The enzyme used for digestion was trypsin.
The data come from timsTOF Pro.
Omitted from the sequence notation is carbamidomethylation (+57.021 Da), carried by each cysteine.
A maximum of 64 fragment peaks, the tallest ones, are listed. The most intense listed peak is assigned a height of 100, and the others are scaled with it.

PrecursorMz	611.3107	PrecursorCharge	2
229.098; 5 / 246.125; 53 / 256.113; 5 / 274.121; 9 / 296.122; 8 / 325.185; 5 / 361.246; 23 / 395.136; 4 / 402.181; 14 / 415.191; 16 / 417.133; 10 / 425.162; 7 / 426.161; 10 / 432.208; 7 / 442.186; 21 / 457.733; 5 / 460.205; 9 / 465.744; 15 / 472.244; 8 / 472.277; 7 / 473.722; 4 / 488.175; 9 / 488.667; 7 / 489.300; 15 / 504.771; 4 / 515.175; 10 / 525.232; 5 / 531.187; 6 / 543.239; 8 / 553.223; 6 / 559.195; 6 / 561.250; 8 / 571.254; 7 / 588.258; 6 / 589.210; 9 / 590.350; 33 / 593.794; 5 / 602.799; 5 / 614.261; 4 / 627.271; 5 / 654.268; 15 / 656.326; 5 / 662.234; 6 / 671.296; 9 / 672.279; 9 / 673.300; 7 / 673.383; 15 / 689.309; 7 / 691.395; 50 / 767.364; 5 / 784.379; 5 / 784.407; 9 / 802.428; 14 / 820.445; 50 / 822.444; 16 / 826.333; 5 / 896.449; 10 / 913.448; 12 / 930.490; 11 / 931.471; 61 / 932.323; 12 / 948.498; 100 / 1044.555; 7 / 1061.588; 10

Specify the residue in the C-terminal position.
It is lysine (K).

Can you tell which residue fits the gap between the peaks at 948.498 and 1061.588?
That is a gap of 113.090, so it matches leucine or isoleucine (L/I) (residue mass 113.084).

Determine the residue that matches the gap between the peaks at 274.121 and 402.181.
The two peaks differ by 128.060; this matches glutamine (Q), residue mass 128.059.

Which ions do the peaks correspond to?
361.246 y3, 489.300 y4, 590.350 y5, 691.395 y6, 820.445 y7, 948.498 y8, 1061.588 y9, 274.121 b2, 402.181 b3, 472.277 y4-NH3, 673.383 y6-H2O, 802.428 y7-H2O, 930.490 y8-H2O, 931.471 y8-NH3, 465.744 y8-H2O 2+, 1044.555 y9-NH3, 256.113 b2-H2O, 614.261 b5-H2O, 246.125 a2, 602.799 prec-NH3 2+, 432.208 int(TTQT), 460.205 int(QETT)

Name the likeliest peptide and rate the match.
CLQETTQTLK (99%)